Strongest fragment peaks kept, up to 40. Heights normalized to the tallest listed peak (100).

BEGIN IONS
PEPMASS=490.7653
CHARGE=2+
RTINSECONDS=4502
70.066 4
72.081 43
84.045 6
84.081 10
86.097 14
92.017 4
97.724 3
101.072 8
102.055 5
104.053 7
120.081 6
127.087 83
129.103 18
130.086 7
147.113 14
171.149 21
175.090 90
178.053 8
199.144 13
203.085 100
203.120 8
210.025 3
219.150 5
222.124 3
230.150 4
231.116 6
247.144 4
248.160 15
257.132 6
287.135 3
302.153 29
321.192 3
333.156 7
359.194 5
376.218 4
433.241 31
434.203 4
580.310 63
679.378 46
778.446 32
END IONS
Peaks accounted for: {"y1 +K": 147.113, "y2 +T": 248.160, "y3 +Q": 376.218, "y4 +G": 433.241, "y5 +F": 580.310, "y6 +V": 679.378, "y7 +V": 778.446, "b2 +AM": 203.085, "b3 +V": 302.153, "y1-H2O": 129.103, "y1-NH3": 130.086, "y2-H2O": 230.150, "y3-NH3": 359.194, "a2": 175.090, "int(VV-CO)": 171.149, "int(VV)": 199.144, "int(MV-CO)": 203.120, "int(VF-CO)": 219.150, "int(MV)": 231.116, "int(VF)": 247.144, "int(GQT)": 287.135, "int(FGQ)": 333.156, "int(FGQT)": 434.203, "imm. V": 72.081, "imm. Q-NH3": 84.045, "imm. K-NH3": 84.081, "imm. Q": 101.072, "imm. M": 104.053, "imm. F": 120.081}
Peptide: AMVVFGQTK, probability 0.99
Chemical formula: C44H73N11O12S
Theoretical neutral mass: 979.5161 Da
Share of listed intensity explained: 82%

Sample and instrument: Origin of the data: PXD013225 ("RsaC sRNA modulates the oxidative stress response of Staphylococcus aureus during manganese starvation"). The sample was taken from Staphylococcus aureus. Experimental condition: material: cytoplasmic proteins; method: label-free nanoLC-MS/MS. Peptides were generated by digestion with trypsin.